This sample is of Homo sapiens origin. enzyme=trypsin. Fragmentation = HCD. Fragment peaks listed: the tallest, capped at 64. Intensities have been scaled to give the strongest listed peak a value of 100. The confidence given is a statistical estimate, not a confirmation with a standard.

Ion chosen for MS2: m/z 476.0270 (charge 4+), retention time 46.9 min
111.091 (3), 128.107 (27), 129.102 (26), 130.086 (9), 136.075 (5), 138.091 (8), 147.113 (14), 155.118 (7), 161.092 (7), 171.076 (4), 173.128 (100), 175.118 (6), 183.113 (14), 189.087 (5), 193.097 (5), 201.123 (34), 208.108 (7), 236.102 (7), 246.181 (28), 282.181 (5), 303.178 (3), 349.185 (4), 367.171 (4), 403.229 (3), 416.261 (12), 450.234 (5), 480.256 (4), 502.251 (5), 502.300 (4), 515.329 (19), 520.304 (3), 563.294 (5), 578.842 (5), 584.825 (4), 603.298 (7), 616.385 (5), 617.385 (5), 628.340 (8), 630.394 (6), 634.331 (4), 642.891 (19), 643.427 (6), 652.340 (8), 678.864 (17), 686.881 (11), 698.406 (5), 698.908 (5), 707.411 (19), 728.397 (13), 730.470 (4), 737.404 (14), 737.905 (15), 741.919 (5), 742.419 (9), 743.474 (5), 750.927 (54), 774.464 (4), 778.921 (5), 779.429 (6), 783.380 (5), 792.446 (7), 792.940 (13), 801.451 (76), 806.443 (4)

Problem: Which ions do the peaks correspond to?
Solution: y1 +K at 147.113; y2 +V at 246.181; y5 +IRD at 630.394; y6 +I at 743.474; y12²⁺ at 642.891; y13²⁺ +E at 707.411; y14²⁺ +S at 750.927; y15²⁺ +T at 801.451; b2 +VT at 201.123; y1-H2O at 129.102; y1-NH3 at 130.086; y13-H2O²⁺ at 698.406; y14-H2O²⁺ at 741.919; y14-NH3²⁺ at 742.419; y15-H2O²⁺ at 792.446; y15-NH3²⁺ at 792.940; b2-H2O at 183.113; b3-H2O at 282.181; a2 at 173.128; TS-CO internal at 161.092; TS-H2O internal at 171.076; TS internal at 189.087; y13-H2O²⁺ isotope at 698.908

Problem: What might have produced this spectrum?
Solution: VTVTSEGGRGTLIIRDVK [very strong, 99%]

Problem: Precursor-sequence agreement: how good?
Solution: By calculation the m/z is 476.0258, which means an error of +2.5 ppm.

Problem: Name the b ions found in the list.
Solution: b2.